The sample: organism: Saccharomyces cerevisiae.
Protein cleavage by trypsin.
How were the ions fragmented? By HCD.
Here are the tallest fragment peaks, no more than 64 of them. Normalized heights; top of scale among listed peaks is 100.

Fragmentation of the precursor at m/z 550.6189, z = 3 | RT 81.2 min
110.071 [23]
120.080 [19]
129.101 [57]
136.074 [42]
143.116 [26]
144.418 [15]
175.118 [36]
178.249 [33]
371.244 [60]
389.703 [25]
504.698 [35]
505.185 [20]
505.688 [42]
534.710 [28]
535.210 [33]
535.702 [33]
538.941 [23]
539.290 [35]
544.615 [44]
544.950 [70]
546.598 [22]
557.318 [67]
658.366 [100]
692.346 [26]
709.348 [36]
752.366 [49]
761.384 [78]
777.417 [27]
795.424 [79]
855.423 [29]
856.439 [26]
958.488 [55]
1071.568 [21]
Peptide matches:
- KSDFTLYHTWPVR | 99%
Chemical formula: C78H112N20O20; Error: -0.8 ppm; Explained intensity: 65%; Bond coverage: 8 of 12; Precursor neutral mass: 1648.835 Da; Residues whose order the peaks leave open: S2-T5, P11-V12
Fragment annotation:
110.071 immonium H
120.080 immonium F
136.074 immonium Y
175.118 y1
371.244 y3
389.703 y6-NH3^2+
544.615 prec-H2O^3+
544.950 prec-H2O^3+ 13C
557.318 y4
658.366 y5
709.348 y11-NH3^2+
752.366 y12-H2O^2+
761.384 y12^2+
777.417 y6-H2O
795.424 y6
855.423 b7
958.488 y7
1071.568 y8